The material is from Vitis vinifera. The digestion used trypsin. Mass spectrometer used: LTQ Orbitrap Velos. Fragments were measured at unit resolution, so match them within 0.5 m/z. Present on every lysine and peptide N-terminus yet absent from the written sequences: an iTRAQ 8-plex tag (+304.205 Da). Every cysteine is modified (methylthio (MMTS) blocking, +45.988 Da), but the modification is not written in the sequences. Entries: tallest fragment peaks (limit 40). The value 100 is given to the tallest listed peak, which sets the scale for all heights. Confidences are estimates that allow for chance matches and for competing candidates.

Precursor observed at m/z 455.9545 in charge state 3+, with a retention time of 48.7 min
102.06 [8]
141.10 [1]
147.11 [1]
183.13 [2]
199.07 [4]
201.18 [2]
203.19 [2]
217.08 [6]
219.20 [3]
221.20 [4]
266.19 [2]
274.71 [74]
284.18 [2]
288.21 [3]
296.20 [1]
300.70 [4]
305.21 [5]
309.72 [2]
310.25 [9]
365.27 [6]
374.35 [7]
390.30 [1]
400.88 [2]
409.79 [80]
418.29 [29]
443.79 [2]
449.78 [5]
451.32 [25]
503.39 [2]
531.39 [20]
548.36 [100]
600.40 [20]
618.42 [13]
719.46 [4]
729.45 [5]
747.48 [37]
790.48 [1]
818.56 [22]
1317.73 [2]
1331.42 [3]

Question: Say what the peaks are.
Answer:
| m/z | ion |
|---|---|
| 451.32 | y1 +K |
| 548.36 | y2 +P |
| 274.71 | y2++ |
| 310.25 | y3++ +A |
| 531.39 | b2 +LL |
| 618.42 | b3 +S |
| 747.48 | b4 +E |
| 374.35 | b4++ |
| 818.56 | b5 +A |
| 409.79 | b5++ |
| 600.40 | b3-H2O |
| 729.45 | b4-H2O |
| 365.27 | b4-H2O++ |
| 390.30 | a1 |
| 503.39 | a2 |
| 719.46 | a4 |
| 418.29 | b1 or y5++ |

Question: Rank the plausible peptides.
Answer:
- LLSEAPK (confidence 98%)